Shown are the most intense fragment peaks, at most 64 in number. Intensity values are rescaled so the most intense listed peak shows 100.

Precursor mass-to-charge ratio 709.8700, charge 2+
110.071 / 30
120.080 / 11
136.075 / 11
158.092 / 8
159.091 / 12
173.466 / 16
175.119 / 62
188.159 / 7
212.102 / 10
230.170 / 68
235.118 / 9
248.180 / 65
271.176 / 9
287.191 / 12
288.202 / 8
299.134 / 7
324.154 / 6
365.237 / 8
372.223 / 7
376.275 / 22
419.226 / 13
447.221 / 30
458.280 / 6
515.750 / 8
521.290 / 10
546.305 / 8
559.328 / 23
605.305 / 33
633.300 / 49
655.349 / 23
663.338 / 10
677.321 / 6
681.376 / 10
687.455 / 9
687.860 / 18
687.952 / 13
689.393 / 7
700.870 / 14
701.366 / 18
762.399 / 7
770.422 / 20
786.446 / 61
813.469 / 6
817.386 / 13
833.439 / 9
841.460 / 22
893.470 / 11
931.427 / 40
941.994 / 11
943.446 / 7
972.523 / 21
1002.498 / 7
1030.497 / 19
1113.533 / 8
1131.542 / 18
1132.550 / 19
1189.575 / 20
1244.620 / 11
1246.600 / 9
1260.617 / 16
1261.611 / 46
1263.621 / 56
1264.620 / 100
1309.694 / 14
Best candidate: [+229.1629]-GC[+57.0215]WPSNVTLR 0.99
Mods: a TMT 6/10/11-plex tag on the N-terminus and carbamidomethylation on C2; Elemental formula: C59[13C]4H100N17[15N]O17S; Error: -6.0 ppm; Bonds covered: 9 of 9; Protein match: Amine oxidase (CTHT_0016800, G0S2D0); Protein positions: 46-55; Organism: Chaetomium thermophilum; Measured neutral mass: 1417.725 Da
Peak labels: y1-NH3 = 158.09; immonium W = 159.09; y1 = 175.12; cleaved tag = 230.17; y2-NH3 = 271.18; b1 = 287.19; y2 = 288.20; PSN internal = 299.13; y3-NH3 = 372.22; a2 = 419.23; b2 = 447.22; a3 = 605.31; b3 = 633.30; y6 = 689.39; p-H2O²⁺ = 700.87; p-NH3²⁺ = 701.37; y7 = 786.45; b5 = 817.39; b6 = 931.43; y8 = 972.52; a7 = 1002.50; b7 = 1030.50; b8-H2O = 1113.53; b8 = 1131.54; y9 = 1132.55; b9 = 1244.62

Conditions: Species: Thermochaetoides thermophila. The sample: strain: CGMCC 3.17990; material: mycelium; medium: CCM medium; time: 3 days growth; temperature: 30, 50 and 55 °C mixed in one TMT set; fraction: 8. Digestion of the proteins employed trypsin. Fragmentation was carried out by HCD, with Q Exactive Plus as the instrument.